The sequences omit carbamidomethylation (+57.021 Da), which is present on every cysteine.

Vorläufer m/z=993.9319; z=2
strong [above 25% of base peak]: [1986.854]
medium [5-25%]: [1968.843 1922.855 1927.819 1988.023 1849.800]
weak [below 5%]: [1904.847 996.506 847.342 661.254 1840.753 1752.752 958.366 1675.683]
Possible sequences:
1. HPESYHSFM[Oxidation]WNNFFK - 85%
2. none of these - 15%
PTMs: oxidation on M9; Formula: C94H119N23O24S; Monoisotopic mass: 1985.8519 Da; Matched intensity: 65%; Source protein: Glucosamine-6-phosphate deaminase 1 (Gnpda1, O88958); Position in protein: 81-95; Measured neutral mass: 1985.849 Da; Specificity: one end was not made by the enzyme; Residues the ladder does not order: E3-F13
Peak annotations: 847.342 b_13^2, 1675.683 b_13-H2O, 1752.752 y_13, 1840.753 b_14, 1849.800 y_14, 1986.854 parent

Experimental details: organism=Mus musculus. The sample: treatment: proximity-dependent biotinylation of Lima1 interactors; extract: anti-biotin antibody enrichment of biotinylated peptides. Protein cleavage by trypsin. Instrument of acquisition: timsTOF Pro. Fragments with a clear isotope pattern were recalculated as singly charged ions.